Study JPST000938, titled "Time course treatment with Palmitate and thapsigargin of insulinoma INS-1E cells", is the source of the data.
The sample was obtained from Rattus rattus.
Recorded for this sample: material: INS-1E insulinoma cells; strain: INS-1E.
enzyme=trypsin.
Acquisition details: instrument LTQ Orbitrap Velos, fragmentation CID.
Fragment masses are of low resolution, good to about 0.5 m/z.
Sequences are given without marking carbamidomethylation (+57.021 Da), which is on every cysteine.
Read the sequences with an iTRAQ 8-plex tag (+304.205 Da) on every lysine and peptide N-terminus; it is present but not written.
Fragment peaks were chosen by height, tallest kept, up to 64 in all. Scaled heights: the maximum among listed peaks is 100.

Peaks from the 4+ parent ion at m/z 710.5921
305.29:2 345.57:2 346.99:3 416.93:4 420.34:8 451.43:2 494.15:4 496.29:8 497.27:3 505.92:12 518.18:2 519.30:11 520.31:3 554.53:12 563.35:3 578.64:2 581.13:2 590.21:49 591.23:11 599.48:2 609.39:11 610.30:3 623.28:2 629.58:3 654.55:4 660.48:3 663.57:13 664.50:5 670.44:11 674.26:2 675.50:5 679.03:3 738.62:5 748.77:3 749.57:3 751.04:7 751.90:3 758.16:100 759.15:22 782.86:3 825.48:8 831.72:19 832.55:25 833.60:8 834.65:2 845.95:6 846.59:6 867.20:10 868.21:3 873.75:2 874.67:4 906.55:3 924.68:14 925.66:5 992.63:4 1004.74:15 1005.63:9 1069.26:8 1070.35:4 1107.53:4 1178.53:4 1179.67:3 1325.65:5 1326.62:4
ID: DVALECDAM[Oxidation]PCKSELSM[Oxidation]SR, 99%
Mods: oxidation on M9 and oxidation on M17 | Molecular formula: C101[13C]14H195N31[15N]2O41S4 | Intensity explained: 70% | Bond coverage: 11 of 18 | Measured neutral mass: 2838.339 Da | Residues whose order the peaks leave open: A3-L4, P10-K12, S13-E14, S16-R19
Assigned peaks:
m/z 758.16: y10^2
m/z 590.21: b8^2 or b3
m/z 832.55: b5
m/z 831.72: y11^2
m/z 1004.74: y14^2
m/z 924.68: y13^2
m/z 663.57: b9^2
m/z 554.53: b7^2
m/z 505.92: y10^3
m/z 519.30: b2
m/z 670.44: y14^3
m/z 609.39: y5
m/z 867.20: y12^2
m/z 825.48: y7
m/z 1069.26: y15^2
m/z 496.29: y4
m/z 420.34: b1
m/z 833.60: b5 iso1
m/z 1325.65: b9
m/z 675.50: a4
m/z 1326.62: b9 iso1
m/z 1107.53: b7
m/z 992.63: b6
m/z 610.30: y5 iso1
m/z 520.31: b2 iso1
m/z 497.27: y4 iso1
m/z 305.29: y5^2